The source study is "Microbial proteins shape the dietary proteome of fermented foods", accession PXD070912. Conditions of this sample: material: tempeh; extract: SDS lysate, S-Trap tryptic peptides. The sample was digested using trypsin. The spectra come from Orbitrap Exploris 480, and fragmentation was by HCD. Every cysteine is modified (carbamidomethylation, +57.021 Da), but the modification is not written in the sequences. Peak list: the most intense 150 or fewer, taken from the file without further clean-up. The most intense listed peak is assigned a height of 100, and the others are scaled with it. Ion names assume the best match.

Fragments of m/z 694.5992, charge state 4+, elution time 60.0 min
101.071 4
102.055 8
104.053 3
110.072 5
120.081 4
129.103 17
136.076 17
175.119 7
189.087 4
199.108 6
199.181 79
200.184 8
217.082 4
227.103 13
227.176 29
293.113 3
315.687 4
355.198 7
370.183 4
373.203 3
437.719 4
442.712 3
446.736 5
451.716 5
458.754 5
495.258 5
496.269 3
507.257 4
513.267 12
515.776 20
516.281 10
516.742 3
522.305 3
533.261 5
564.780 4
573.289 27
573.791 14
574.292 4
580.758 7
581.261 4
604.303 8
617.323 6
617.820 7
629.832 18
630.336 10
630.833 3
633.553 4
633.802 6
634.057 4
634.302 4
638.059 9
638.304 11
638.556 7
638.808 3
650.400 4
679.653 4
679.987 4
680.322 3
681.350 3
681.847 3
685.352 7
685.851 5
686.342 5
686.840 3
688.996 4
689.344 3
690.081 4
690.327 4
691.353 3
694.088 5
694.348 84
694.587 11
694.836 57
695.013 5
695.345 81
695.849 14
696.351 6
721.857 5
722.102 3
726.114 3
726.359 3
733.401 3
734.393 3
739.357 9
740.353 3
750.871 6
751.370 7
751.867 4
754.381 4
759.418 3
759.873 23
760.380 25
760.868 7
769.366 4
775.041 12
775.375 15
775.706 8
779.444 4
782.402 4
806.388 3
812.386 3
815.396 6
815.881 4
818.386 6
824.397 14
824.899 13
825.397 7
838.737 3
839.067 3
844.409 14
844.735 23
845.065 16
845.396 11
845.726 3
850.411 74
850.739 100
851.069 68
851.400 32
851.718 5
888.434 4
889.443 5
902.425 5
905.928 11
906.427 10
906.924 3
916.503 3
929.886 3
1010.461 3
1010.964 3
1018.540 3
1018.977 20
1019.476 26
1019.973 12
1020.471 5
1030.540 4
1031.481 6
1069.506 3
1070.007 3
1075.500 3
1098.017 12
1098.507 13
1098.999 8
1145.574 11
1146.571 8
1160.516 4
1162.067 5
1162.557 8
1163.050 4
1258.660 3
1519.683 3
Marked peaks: 175.12 [y1 +R] | 522.31 [y4 +AYL] | 650.40 [y5 +K] | 779.44 [y6 +E] | 916.50 [y7 +H] | 458.75 [y7²⁺] | 1030.54 [y8 +N] | 515.78 [y8²⁺] | 1145.57 [y9 +N[Deamidated]] | 573.29 [y9²⁺] | 1258.66 [y10 +I] | 629.83 [y10²⁺] | 759.87 [y12²⁺ +EM] | 824.40 [y13²⁺ +E] | 905.93 [y14²⁺ +Y] | 1018.98 [y16²⁺ +PE] | 679.65 [y16³⁺] | 1069.51 [y17²⁺ +T] | 1098.02 [y18²⁺ +G] | 1162.07 [y19²⁺ +K] | 775.04 [y19³⁺] | 850.41 [y21³⁺ +PE] | 638.06 [y21⁴⁺] | 227.18 [b2 +LL] | 564.78 [y9-NH3²⁺] | 686.34 [y11-H2O²⁺] | 750.87 [y12-H2O²⁺] | 815.40 [y13-H2O²⁺] | 815.88 [y13-NH3²⁺] | 1010.46 [y16-NH3²⁺] | 199.18 [a2] | 199.11 [internal-TP] | 227.10 [internal-PE] | 293.11 [internal-EY] | 355.20 [internal-PEK] | 513.27 [internal-PEKGT] | 102.06 [imm E] | 104.05 [imm M] | 110.07 [imm H] | 136.08 [imm Y] | 200.18 [a2 M+1] | 516.28 [y8²⁺ M+1] | 573.79 [y9²⁺ M+1] | 574.29 [y9²⁺ M+2] | 630.34 [y10²⁺ M+1] | 630.83 [y10²⁺ M+2] | 638.30 [y21⁴⁺ M+1] | 638.56 [y21⁴⁺ M+2] | 638.81 [y21⁴⁺ M+3] | 679.99 [y16³⁺ M+1] | 680.32 [y16³⁺ M+2] | 686.84 [y11-H2O²⁺ M+1] | 751.37 [y12-H2O²⁺ M+1] | 751.87 [y12-H2O²⁺ M+2] | 760.38 [y12²⁺ M+1] | 775.38 [y19³⁺ M+1] | 775.71 [y19³⁺ M+2] | 824.90 [y13²⁺ M+1] | 825.40 [y13²⁺ M+2] | 850.74 [y21³⁺ M+1] | 851.07 [y21³⁺ M+2] | 851.40 [y21³⁺ M+3] | 906.43 [y14²⁺ M+1] | 906.92 [y14²⁺ M+2] | 1010.96 [y16-NH3²⁺ M+1] | 1019.48 [y16²⁺ M+1] | 1019.97 [y16²⁺ M+2] | 1020.47 [y16²⁺ M+3] | 1070.01 [y17²⁺ M+1] | 1146.57 [y9 M+1]
Sequence: LLPEKGTPEYEEMIN[Deamidated]NHEKAYLR 0.98
Calculated monoisotopic mass: 2774.3585 Da
Matched intensity: 59%
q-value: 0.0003
Order taken from the database: P3-E4, P8-E9, E12-M13, A20-L22